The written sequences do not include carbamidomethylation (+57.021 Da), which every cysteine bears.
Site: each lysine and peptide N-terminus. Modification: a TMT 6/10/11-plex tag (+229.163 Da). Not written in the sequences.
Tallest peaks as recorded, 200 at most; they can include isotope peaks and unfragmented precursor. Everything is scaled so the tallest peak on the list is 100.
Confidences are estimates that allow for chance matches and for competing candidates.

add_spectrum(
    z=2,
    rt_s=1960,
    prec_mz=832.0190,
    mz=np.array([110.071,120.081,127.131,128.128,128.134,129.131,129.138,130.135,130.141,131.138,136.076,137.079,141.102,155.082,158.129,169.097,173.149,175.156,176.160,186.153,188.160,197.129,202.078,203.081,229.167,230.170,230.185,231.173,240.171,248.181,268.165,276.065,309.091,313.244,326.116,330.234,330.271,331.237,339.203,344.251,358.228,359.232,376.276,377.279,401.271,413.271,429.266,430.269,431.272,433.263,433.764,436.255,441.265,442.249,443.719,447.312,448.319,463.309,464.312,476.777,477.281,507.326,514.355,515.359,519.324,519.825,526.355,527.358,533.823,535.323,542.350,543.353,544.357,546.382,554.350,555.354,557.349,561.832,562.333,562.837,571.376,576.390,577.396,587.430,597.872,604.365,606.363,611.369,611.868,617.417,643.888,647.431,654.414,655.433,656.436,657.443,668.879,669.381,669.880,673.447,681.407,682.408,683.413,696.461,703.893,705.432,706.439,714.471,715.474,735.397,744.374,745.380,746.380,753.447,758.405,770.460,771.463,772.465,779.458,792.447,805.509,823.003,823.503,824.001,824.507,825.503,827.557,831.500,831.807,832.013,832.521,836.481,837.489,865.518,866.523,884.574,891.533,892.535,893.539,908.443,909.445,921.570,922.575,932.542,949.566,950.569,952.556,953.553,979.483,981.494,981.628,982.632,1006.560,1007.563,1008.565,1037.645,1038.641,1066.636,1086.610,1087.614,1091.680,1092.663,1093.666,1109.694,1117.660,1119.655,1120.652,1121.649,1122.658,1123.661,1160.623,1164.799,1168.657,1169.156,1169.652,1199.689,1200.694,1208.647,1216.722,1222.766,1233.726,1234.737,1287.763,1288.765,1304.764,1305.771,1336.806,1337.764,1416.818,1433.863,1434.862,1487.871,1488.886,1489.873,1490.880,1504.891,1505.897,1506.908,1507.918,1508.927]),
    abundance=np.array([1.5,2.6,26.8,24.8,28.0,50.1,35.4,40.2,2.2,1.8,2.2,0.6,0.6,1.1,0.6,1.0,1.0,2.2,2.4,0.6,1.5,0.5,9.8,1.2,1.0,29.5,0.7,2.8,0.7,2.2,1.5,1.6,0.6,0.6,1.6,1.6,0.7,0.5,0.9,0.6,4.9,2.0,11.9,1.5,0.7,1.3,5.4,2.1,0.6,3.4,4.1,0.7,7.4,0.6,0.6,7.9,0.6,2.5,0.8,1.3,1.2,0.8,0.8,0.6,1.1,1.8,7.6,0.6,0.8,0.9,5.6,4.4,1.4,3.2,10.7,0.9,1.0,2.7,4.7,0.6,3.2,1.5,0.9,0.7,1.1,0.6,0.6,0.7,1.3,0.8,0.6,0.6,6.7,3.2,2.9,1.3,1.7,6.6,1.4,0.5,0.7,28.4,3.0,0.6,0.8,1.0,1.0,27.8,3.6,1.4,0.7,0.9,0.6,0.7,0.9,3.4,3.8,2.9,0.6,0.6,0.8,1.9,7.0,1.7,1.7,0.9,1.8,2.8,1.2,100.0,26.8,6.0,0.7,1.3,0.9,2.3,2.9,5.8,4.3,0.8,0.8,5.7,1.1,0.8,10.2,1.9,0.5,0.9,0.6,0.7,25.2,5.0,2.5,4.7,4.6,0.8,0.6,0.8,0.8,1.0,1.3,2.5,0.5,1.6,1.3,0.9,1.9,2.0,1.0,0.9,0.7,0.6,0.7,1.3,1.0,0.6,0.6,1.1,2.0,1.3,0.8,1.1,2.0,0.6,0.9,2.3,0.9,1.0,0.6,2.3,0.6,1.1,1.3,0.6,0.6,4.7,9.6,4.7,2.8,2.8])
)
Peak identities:
y1 +K 376.276
y2 +A 447.312
y3 +V 546.382
y4 +A 617.417
y5 +P 714.471
y6 +I 827.557
y7 +G 884.574
y8 +P 981.628
y9 +Q 1109.694
y10 +L 1222.766
y11 +N 1336.806
b2 +PN 441.265
b3 +L 554.350
b4 +Q 682.408
b5 +P 779.458
b6 +G 836.481
b7 +I 949.566
b9 +PA 1117.660
b10 +V 1216.722
b11 +A 1287.763
y9-NH3 1092.663
b7-NH3 932.542
b10-NH3 1199.689
a2 413.271
a3 526.355
a4 654.414
a7 921.570
precursor-NH3^2 823.503
precursor^2 832.013
int. PA-CO 141.102
int. PG 155.082
int. PA 169.097
int. PGI 268.165
int. LQP 339.203
int. PGIPA 436.255
int. PGIPAV 535.323
intact tag 230.170
reporter 127.131
reporter 128.128
reporter 128.134
reporter 129.131
reporter 129.138
reporter 130.135
reporter 130.141
reporter 131.138
intact tag isotope 231.173
y1 isotope 377.279
y2 isotope 448.319
a3 isotope 527.358
b3 isotope 555.354
b4 isotope 683.413
y5 isotope 715.474
precursor-NH3^2 isotope 824.001
precursor-NH3^2 2nd isotope 824.507
precursor^2 isotope 832.521
b6 isotope 837.489
a7 isotope 922.575
b7 isotope 950.569
y8 isotope 982.632
y9-NH3 isotope 1093.666
b10-NH3 isotope 1200.694
b11 isotope 1288.765
Assignment: PNLQPGIPAVAK
ID confidence: 99%
Mods: only the fixed ones | Calculated monoisotopic mass: 1662.0234 Da | Intensity explained: 71% | Bonds covered: 11 of 11 | From protein: Uncharacterized protein (EU348_03465, A0A411DIS4) | Position in protein: 95-106 | Order taken from the database: none

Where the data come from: The sample derives from Chryseobacterium sp. P567. Recorded for this sample: strain: WX1; material: cells; time: 24 h; medium: doxycycline degradation medium. The proteins were cleaved with trypsin. Recorded with HCD fragmentation (instrument: Orbitrap Exploris 480).